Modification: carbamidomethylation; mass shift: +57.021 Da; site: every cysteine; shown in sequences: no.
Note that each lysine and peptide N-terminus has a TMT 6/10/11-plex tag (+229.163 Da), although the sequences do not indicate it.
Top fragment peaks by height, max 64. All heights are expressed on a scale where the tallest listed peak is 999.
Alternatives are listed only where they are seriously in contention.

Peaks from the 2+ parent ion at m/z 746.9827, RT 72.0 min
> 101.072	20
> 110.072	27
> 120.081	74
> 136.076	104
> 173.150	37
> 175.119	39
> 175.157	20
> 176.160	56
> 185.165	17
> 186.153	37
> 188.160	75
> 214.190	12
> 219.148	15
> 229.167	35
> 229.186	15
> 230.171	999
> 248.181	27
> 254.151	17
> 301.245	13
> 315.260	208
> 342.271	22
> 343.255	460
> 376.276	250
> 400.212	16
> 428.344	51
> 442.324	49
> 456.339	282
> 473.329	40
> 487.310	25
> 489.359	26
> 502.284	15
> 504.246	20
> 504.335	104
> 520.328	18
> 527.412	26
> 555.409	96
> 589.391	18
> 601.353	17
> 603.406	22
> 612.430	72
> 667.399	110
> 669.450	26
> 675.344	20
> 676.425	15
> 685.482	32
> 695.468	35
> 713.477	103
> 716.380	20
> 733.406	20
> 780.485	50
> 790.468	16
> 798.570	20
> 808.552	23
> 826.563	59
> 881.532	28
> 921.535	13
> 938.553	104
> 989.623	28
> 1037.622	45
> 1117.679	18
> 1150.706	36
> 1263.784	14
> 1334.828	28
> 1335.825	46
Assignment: LLVGTLYQK (high)
Modified residues: only the fixed ones
Molecular formula: C65[13C]8H123N13[15N]2O17
Precursor error: +5.2 ppm
Matched intensity: 78%
Bonds covered: 8 of 8
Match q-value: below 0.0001
From protein: Serum paraoxonase/arylesterase 2 (Pon2, Q62086)
Location: 340-348
Residues whose order the peaks leave open: none
Assignments: 101.072 immonium Q | 136.076 immonium Y | 230.171 intact tag | 315.260 a1 | 343.255 b1 | 376.276 y1 | 428.344 a2 | 456.339 b2 | 487.310 y2-NH3 | 504.335 y2 | 527.412 a3 | 555.409 b3 | 612.430 b4 | 667.399 y3 | 685.482 a5 | 695.468 b5-H2O | 713.477 b5 | 780.485 y4 | 798.570 a6 | 808.552 b6-H2O | 826.563 b6 | 881.532 y5 | 921.535 y6-NH3 | 938.553 y6 | 989.623 b7 | 1037.622 y7 | 1117.679 b8 | 1150.706 y8
Probably mixed in: LVFSNVNLK [z=2] - 442.324 b2 | 489.359 y2 | 589.391 b3 | 603.406 y3 | 676.425 b4 | 790.468 b5

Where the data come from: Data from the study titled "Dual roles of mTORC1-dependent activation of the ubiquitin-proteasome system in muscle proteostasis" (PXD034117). Sample origin: Mus musculus. Experimental condition: material: skeletal muscle. Proteolytic enzyme: trypsin. Analysis was carried out on Q Exactive HF.